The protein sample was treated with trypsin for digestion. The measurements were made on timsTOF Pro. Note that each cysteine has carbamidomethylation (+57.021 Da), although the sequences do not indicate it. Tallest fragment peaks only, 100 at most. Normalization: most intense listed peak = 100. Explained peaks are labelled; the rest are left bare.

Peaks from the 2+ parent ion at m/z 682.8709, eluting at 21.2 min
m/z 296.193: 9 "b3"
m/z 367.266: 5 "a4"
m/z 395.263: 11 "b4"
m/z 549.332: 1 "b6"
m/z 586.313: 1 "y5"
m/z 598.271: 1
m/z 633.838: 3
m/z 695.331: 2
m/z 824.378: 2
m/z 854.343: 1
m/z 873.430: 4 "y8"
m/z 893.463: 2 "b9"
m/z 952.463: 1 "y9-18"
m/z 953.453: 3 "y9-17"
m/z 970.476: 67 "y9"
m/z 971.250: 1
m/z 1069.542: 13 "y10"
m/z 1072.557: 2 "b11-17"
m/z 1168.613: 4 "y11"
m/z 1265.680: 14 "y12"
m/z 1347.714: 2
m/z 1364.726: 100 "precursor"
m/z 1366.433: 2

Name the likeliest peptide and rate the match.
* VPVVPGTENPVEK, 0.99